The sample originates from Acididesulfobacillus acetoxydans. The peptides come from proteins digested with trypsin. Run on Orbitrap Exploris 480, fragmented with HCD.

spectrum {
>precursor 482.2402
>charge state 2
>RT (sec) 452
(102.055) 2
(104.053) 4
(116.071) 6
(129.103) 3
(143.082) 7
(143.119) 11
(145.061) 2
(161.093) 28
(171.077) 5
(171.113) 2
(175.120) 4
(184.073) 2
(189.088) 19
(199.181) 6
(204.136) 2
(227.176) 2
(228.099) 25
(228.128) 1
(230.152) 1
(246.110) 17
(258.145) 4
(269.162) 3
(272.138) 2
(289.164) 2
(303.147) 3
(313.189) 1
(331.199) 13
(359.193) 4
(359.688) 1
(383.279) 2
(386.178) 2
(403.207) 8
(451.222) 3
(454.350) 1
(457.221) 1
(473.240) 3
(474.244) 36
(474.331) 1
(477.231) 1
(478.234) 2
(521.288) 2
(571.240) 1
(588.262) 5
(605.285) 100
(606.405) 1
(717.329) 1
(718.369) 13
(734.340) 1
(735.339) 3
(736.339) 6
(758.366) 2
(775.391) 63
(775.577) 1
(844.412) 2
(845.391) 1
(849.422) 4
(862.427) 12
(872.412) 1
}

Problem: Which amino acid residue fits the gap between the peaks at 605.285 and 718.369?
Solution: Delta = 113.084; match: leucine or isoleucine (L/I) (residue mass 113.084).

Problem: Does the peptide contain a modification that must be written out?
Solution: Nope.

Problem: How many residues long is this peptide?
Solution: 9 residues in total.

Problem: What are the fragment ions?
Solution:
imm M 104.053
int. GI-CO 143.119
int. SG 145.061
a2 161.093
b2-H2O 171.077
int. GI 171.113
y1 175.120
b2 189.088
b3-H2O 228.099
b3 246.110
int. SGI 258.145
y2-NH3 272.138
y2 289.164
y5++ 303.147
a4 331.199
b4 359.193
y6++ 359.688
y3-NH3 386.178
y3 403.207
y4-NH3 457.221
p-H2O++ 473.240
y4 474.244
y5-NH3 588.262
y5 605.285
y6 718.369
y7-NH3 758.366
y7 775.391
y8-H2O 844.412
y8-NH3 845.391
y8 862.427

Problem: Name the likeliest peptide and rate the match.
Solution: TSGIMANNR [99%]